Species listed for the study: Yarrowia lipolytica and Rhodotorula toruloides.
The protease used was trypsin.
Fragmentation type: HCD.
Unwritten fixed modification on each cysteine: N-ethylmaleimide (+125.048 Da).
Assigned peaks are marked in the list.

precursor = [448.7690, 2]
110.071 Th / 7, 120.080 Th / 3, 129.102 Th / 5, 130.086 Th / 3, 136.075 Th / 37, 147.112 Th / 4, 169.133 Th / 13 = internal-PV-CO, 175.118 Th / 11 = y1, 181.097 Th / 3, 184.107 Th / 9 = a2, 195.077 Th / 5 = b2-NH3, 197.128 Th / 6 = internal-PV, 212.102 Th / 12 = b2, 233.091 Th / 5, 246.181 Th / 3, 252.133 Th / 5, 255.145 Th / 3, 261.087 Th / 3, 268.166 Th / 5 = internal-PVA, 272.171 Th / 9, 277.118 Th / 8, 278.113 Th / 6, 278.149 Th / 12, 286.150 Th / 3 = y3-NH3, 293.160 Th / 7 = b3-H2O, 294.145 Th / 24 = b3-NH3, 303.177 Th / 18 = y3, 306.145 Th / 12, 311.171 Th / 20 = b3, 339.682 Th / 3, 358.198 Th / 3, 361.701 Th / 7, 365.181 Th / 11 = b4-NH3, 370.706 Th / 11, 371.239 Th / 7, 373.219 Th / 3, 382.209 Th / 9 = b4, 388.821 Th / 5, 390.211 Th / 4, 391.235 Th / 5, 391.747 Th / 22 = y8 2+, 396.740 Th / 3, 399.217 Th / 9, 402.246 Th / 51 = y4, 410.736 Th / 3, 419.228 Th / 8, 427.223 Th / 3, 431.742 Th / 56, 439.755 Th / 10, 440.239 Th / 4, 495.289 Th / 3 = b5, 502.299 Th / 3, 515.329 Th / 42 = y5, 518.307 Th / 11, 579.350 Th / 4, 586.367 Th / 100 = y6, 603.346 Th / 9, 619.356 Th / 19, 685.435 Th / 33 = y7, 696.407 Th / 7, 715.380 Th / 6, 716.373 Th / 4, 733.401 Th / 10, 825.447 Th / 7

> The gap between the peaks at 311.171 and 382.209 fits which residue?
That is a gap of 71.038, so it matches alanine (A) (residue mass 71.037).

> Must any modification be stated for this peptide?
No.

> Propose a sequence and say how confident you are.
NPVAIVGAR
How sure: 99%
Apparently also in the isolation window: YNTFVPR (2+), giving 272.171 = y2, 278.113 = b2, 371.239 = y3, 518.307 = y4, 619.356 = y5, 733.401 = y6